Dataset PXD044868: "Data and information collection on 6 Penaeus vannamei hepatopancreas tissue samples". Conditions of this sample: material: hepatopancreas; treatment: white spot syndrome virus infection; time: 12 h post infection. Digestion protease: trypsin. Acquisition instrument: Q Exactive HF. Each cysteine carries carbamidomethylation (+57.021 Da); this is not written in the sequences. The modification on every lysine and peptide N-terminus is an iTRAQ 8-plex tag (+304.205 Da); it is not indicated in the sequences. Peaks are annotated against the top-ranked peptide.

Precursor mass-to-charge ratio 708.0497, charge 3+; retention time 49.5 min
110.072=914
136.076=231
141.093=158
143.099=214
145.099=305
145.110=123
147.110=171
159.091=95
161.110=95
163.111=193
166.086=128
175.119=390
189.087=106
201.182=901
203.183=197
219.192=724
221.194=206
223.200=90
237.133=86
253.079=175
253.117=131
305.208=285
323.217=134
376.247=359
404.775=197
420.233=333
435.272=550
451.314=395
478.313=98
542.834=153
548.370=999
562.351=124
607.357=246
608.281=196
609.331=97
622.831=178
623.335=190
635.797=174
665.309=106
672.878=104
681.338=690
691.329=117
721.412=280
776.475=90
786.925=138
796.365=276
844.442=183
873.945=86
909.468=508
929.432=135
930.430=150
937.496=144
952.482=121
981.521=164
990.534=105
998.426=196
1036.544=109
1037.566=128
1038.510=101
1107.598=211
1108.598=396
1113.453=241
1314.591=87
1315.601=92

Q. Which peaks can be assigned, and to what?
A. 175.119 is y1 +R, 435.272 is y3 +LF, 681.338 is y5 +MD, 796.365 is y6 +N[Deamidated], 1314.591 is y10, 873.945 is y11 2+ +K, 376.247 is b1 +A, 404.775 is b2 2+ +K, 478.313 is b3 2+ +F, 542.834 is b4 2+ +E, 607.357 is b5 2+ +E, 721.412 is b7 2+ +LN[Deamidated], 786.925 is b8 2+ +M, 844.442 is b9 2+ +D, 1315.601 is y10 isotope

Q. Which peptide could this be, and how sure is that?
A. AKFEELN[Deamidated]MDLFR, 99%

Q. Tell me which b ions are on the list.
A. b1, b2, b3, b4, b5, b7, b8 and b9.